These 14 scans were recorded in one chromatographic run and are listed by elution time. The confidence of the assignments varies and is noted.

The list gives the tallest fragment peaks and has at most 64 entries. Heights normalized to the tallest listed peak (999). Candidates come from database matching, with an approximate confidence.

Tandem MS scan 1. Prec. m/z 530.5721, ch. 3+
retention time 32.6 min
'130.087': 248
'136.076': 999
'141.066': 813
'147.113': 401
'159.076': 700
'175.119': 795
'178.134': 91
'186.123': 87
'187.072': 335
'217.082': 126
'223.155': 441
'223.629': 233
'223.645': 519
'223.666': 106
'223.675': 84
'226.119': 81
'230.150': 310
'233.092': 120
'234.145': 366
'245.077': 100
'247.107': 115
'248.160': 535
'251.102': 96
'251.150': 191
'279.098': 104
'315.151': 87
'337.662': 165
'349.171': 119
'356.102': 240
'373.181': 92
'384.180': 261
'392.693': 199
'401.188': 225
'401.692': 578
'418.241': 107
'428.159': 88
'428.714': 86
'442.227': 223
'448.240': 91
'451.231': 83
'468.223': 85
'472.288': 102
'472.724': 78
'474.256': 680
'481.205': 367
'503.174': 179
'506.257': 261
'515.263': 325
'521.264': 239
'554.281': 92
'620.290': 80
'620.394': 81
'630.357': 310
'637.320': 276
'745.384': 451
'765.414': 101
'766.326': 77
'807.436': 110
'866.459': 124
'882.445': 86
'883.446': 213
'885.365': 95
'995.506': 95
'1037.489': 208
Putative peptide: GEYDEETKYPETK as its M+1 isotope [99%]
PTMs: none
Calculated monoisotopic mass: 1587.6940 Da
Explained intensity: 32%
Interpreted peaks: 130.09 (y1-NH3), 136.08 (Imm-Y), 147.11 (y1), 159.08 (a2), 187.07 (b2), 230.15 (y2-H2O), 248.16 (y2), 474.26 (y4), 620.29 (y10++), 637.32 (y5), 765.41 (y6), 866.46 (y7), 995.51 (y8)

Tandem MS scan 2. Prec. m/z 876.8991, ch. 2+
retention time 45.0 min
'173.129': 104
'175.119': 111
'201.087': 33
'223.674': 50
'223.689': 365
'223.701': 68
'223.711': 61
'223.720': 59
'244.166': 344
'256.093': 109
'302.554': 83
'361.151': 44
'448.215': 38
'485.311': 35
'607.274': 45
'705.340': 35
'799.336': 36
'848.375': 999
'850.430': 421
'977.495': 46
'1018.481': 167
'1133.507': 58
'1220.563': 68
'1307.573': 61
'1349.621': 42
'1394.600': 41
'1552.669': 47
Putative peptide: SLGTSSSDGIPSSEASDR [90%]
PTMs: none
Calculated monoisotopic mass: 1751.7810 Da
Explained intensity: 46%
Specificity: one end was not made by the enzyme
Interpreted peaks: 173.13 (a2), 175.12 (y1), 201.09 (int. EA), 448.22 (y4), 848.38 (y8), 1018.48 (y10), 1133.51 (y11), 1307.57 (y13), 1394.60 (y14), 1552.67 (y16)

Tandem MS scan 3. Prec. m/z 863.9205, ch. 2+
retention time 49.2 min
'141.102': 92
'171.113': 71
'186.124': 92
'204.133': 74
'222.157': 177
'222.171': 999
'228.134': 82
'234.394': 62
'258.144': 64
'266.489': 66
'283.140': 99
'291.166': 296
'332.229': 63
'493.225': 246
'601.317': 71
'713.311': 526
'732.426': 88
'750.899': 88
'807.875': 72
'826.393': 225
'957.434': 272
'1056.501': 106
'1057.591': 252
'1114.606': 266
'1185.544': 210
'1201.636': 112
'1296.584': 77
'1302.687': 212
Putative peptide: IN[+0.9840]GKQEVMIGYSDSGK [50%]; alternatively INGKQ[+0.9840]EVMIGYSDSGK [35%]
Interpreted peaks for the leading candidate: 171.11 (int. IG), 186.12 (y2-H2O), 204.13 (y2), 258.14 (a3), 291.17 (y3), 493.23 (y5), 713.31 (y7), 826.39 (y8), 957.43 (y9), 1056.50 (y10), 1185.54 (y11), 1296.58 (y12-NH3)

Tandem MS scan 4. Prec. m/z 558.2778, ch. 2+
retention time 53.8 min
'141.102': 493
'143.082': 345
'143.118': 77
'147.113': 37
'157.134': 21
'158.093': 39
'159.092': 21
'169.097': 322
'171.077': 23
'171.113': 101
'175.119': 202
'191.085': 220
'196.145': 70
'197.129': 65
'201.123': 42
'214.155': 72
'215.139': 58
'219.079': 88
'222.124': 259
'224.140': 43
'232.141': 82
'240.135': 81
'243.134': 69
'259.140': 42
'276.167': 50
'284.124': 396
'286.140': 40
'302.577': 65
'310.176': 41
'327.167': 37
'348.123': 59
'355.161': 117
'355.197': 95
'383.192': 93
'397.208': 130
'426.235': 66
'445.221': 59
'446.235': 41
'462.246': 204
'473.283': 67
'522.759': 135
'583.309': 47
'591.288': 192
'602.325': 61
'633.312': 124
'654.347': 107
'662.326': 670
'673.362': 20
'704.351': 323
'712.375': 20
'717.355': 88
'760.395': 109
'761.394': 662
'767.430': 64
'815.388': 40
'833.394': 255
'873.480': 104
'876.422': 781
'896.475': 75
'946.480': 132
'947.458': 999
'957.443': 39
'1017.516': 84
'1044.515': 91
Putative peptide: SMEIASVSYK as its M+1 isotope [90%]
PTMs: none
Calculated monoisotopic mass: 1113.5376 Da
Explained intensity: 9%
Interpreted peaks: 147.11 (y1), 191.09 (a2), 219.08 (b2), 310.18 (y2), 348.12 (b3), 397.21 (y3), 583.31 (y5), 654.35 (y6), 767.43 (y7), 896.48 (y8)

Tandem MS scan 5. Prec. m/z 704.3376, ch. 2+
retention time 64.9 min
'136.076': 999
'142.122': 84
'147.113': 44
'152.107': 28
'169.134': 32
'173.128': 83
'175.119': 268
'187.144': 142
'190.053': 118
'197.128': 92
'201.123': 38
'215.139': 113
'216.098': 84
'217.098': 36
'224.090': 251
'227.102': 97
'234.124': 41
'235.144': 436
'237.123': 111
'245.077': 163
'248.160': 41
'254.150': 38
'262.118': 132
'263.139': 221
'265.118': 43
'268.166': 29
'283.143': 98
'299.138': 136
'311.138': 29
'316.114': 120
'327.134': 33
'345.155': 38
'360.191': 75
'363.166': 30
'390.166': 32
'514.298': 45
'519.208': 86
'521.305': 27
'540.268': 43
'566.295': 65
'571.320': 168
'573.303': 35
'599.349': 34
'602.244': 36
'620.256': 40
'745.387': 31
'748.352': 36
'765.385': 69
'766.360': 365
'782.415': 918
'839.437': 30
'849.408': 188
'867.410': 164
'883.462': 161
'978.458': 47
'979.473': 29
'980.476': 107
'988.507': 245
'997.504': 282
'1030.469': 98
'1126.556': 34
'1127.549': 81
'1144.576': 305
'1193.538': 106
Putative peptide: not identified

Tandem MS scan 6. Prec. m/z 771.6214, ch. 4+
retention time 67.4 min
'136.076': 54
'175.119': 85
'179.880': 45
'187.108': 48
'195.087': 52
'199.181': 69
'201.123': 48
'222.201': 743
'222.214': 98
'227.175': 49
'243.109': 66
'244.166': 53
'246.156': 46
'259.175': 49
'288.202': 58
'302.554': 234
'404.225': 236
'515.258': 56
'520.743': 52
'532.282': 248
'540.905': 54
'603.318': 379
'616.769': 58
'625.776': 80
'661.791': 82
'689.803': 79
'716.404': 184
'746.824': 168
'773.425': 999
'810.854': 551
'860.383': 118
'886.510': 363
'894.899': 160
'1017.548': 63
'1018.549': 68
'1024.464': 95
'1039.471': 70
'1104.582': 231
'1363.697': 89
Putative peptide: DVDGHGTHTASTAAGNQVSTASMLGLAQGTAR as its M+1 isotope [90%]
PTMs: none
Calculated monoisotopic mass: 3081.4534 Da
Explained intensity: 73%
Interpreted peaks: 175.12 (y1), 187.11 (a2), 195.09 (int. GH), 243.11 (int. NQ), 246.16 (y2), 404.23 (y4), 515.26 (y5-NH3), 532.28 (y5), 540.91 (b17+++), 603.32 (y6), 616.77 (b13-H2O++), 625.78 (b13++), 689.80 (b15++), 716.40 (y7), 746.82 (b16++), 773.43 (y8), 810.85 (b17++), 860.38 (b18++), 886.51 (y9), 894.90 (b19-H2O++), 1017.55 (y10), 1018.55 (y10 iso1), 1024.46 (b22-H2O++), 1104.58 (y11), 1363.70 (y14)

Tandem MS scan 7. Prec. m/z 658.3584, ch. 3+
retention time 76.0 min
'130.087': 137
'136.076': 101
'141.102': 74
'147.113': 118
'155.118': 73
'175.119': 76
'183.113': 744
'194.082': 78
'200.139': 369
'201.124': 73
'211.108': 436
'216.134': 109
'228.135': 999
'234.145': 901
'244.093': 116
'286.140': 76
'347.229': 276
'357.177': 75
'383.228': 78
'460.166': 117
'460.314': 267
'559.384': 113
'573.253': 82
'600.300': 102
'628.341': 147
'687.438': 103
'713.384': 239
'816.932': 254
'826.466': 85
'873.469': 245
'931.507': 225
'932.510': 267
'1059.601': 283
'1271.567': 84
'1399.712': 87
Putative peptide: LNLSENELKDEGAVLISK as its M+1 isotope [85%]; alternatively LNLSEN[+0.9840]ELKDEGAVLISK [10%]
PTMs: none
Calculated monoisotopic mass: 1971.0524 Da
Explained intensity: 75%
Interpreted peaks for the leading candidate: 130.09 (y1-NH3), 147.11 (y1), 183.11 (int. LS-H2O), 200.14 (a2), 201.12 (int. LS), 211.11 (b2-NH3), 216.13 (y2-H2O), 228.14 (b2), 234.15 (y2), 244.09 (int. EN), 347.23 (y3), 357.18 (int. NEL), 460.17 (int. SENE), 460.31 (y4), 559.38 (y5), 687.44 (y7), 931.51 (y9), 932.51 (y9 iso1), 1059.60 (y10)

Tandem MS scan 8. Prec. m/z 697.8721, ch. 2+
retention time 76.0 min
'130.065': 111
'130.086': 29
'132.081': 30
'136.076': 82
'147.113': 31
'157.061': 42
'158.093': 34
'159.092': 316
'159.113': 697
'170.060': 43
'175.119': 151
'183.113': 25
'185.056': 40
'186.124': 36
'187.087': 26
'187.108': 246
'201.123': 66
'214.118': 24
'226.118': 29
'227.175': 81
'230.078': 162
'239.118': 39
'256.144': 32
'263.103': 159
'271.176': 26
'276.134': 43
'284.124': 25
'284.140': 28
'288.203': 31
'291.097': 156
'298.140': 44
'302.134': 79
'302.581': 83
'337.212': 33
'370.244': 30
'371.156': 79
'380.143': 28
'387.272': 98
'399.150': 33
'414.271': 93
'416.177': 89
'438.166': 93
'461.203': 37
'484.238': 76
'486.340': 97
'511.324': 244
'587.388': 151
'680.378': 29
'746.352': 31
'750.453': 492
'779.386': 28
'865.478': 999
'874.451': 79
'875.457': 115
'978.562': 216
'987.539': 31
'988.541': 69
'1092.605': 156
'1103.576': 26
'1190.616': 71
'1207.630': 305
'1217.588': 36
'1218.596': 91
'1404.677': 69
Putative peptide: SVDNIDYTVVLR as its M+1 isotope [99%]
PTMs: none
Calculated monoisotopic mass: 1392.7249 Da
Explained intensity: 62%
Interpreted peaks: 136.08 (Imm-Y), 158.09 (y1-NH3), 159.11 (a2), 175.12 (y1), 183.11 (int. TV-H2O), 187.11 (b2), 201.12 (int. TV), 230.08 (int. DN), 271.18 (y2-NH3), 284.12 (b3-H2O), 288.20 (y2), 302.13 (b3), 370.24 (y3-NH3), 380.14 (int. DYT), 387.27 (y3), 399.15 (b4-NH3), 416.18 (b4), 486.34 (y4), 587.39 (y5), 750.45 (y6), 865.48 (y7), 978.56 (y8), 1092.61 (y9), 1190.62 (y10-NH3), 1207.63 (y10)

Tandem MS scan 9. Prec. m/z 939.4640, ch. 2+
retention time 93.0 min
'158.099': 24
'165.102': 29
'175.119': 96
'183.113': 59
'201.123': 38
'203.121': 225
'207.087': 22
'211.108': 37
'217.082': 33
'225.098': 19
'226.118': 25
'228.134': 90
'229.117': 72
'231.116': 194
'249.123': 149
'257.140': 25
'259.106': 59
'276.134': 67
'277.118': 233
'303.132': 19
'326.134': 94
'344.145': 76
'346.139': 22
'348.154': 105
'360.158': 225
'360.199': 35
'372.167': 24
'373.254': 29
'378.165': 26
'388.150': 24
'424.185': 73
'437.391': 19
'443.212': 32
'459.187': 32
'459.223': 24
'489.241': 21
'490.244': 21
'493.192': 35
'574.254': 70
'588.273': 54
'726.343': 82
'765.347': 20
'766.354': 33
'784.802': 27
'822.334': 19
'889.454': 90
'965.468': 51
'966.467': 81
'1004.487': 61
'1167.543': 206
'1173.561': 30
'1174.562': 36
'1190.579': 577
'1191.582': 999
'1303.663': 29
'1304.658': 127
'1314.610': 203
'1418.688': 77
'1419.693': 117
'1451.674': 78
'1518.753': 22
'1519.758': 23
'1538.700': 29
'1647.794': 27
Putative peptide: MVEVDIPQSLFEEQGR as its M+1 isotope [99%]
PTMs: none
Calculated monoisotopic mass: 1875.9037 Da
Explained intensity: 58%
Interpreted peaks: 175.12 (y1), 203.12 (a2), 231.12 (b2), 326.13 (int. EVD-H2O), 344.15 (int. EVD), 360.16 (b3), 360.20 (y3), 443.21 (int. VEVD), 459.22 (b4), 489.24 (y4), 574.25 (b5), 765.35 (y6), 766.35 (y6 iso1), 965.47 (y8), 966.47 (y8 iso1), 1173.56 (y10-NH3), 1174.56 (y10-NH3 iso1), 1190.58 (y10), 1191.58 (y10 iso1), 1303.66 (y11), 1304.66 (y11 iso1), 1418.69 (y12), 1419.69 (y12 iso1)

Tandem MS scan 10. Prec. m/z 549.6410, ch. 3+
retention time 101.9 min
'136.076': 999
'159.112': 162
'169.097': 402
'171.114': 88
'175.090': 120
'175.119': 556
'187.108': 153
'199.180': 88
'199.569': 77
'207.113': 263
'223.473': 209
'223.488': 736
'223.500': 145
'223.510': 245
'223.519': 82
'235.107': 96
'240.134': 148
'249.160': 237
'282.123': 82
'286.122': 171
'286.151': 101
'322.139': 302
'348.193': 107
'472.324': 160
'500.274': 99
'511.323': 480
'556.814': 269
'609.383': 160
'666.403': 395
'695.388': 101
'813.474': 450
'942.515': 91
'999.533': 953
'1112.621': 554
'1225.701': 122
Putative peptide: VSAYILGEFGHLLAR as its M+1 isotope [99%]
PTMs: none
Calculated monoisotopic mass: 1644.8988 Da
Explained intensity: 69%
Interpreted peaks: 136.08 (Imm-Y), 159.11 (a2), 169.10 (b2-H2O), 171.11 (int. LG), 175.12 (y1), 187.11 (b2), 207.11 (int. AY-CO), 235.11 (int. AY), 240.13 (b3-H2O), 322.14 (int. SAY), 348.19 (int. AYI), 472.32 (y4), 500.27 (y9++), 556.81 (y10++), 609.38 (y5), 666.40 (y6), 813.47 (y7), 942.52 (y8), 999.53 (y9), 1112.62 (y10), 1225.70 (y11)

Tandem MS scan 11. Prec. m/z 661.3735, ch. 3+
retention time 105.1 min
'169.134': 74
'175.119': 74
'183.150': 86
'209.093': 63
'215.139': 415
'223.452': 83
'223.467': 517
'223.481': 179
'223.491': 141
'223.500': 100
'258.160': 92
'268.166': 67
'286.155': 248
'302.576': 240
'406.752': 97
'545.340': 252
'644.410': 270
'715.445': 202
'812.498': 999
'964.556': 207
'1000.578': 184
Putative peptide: VWIGQN[+0.9840]GLLSTPAVSAVIR [85%]
PTMs: deamidation on N6
Calculated monoisotopic mass: 1981.0997 Da
Explained intensity: 54%
Interpreted peaks: 175.12 (y1), 258.16 (a2), 268.17 (int. PAV), 286.16 (b2), 406.75 (y8++), 545.34 (y5), 644.41 (y6), 715.45 (y7), 812.50 (y8), 1000.58 (y10)

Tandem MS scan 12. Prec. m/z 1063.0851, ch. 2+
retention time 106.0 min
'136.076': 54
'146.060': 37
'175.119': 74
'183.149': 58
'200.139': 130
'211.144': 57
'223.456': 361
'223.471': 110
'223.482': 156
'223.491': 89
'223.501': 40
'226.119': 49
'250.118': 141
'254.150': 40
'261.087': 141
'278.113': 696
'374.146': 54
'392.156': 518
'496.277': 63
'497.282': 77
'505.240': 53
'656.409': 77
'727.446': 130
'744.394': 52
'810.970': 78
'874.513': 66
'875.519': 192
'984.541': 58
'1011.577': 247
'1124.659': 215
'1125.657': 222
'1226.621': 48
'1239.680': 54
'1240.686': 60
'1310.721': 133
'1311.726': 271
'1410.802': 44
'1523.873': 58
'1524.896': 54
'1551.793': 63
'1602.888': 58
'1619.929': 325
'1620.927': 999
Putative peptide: NYNIPLVADIHFAPTVALR as its M+1 isotope [99%]
PTMs: none
Calculated monoisotopic mass: 2123.1528 Da
Explained intensity: 77%
Interpreted peaks: 136.08 (Imm-Y), 175.12 (y1), 183.15 (int. IP-CO), 211.14 (int. IP), 250.12 (a2), 261.09 (b2-NH3), 278.11 (b2), 374.15 (b3-H2O), 392.16 (b3), 496.28 (int. PLVAD), 497.28 (y9-H2O++), 505.24 (b4), 656.41 (y6), 727.45 (y7), 874.51 (y8), 875.52 (y8 iso1), 1011.58 (y9), 1124.66 (y10), 1125.66 (y10 iso1), 1239.68 (y11), 1240.69 (y11 iso1), 1310.72 (y12), 1311.73 (y12 iso1), 1602.89 (y15-NH3), 1619.93 (y15), 1620.93 (y15 iso1)

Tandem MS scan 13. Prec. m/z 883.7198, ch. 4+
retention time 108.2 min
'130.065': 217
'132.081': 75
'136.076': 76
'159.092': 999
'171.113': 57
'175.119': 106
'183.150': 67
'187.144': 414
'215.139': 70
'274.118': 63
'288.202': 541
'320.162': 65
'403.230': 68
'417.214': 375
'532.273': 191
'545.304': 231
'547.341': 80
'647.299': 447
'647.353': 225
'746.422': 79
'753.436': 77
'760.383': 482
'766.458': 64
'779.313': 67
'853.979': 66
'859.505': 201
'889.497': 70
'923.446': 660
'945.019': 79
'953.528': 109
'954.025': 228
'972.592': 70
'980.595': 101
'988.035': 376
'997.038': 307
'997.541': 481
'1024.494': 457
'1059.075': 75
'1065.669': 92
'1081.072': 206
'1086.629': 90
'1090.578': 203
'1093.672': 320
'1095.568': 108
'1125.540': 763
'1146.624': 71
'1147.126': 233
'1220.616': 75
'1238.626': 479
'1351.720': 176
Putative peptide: TISSRPPLKIPISN[+0.9840]SNAQSWLLTTYLDEDLR as its M+2 isotope [75%]; alternatively TISSRPPLKIPISNSN[+0.9840]AQSWLLTTYLDEDLR as its M+2 isotope [15%]
Interpreted peaks for the leading candidate: 136.08 (Imm-Y), 159.09 (Imm-W), 175.12 (y1), 187.14 (a2), 215.14 (b2), 274.12 (int. SW), 288.20 (y2), 403.23 (y3), 532.27 (y4), 545.30 (b5), 547.34 (b10++), 647.30 (y5), 753.44 (b14++), 760.38 (y6), 853.98 (b16++), 889.50 (b17++), 923.45 (y7), 953.53 (b18++), 954.03 (b18++ iso1), 980.60 (b9), 988.04 (b19-H2O++), 997.04 (b19++), 997.54 (b19++ iso1), 1024.49 (y8), 1081.07 (b20-H2O++), 1093.67 (b10), 1125.54 (y9), 1146.62 (b21++), 1147.13 (b21++ iso1), 1220.62 (y10-H2O), 1238.63 (y10), 1351.72 (y11)

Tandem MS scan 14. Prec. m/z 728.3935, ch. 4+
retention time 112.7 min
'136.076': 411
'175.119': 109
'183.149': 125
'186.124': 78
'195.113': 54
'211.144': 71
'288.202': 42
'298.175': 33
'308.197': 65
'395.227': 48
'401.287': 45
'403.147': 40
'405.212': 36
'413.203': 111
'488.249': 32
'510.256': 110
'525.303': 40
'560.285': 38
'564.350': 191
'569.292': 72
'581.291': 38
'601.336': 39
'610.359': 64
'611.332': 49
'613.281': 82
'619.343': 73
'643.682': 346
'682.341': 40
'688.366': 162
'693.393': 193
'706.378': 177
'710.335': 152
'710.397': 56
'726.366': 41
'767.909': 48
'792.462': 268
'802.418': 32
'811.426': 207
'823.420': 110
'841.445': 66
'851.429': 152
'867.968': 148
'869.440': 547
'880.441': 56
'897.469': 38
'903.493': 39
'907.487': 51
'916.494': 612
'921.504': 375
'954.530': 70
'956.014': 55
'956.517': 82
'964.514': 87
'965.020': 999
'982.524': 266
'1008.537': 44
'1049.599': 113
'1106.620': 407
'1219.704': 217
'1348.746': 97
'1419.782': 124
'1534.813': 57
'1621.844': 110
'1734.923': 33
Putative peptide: none found

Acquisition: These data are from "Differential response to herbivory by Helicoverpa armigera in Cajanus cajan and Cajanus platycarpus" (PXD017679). Sample organism: Cajanus cajan. Experimental condition: material: leaf. Digestion: trypsin. Instrument = Q Exactive HF.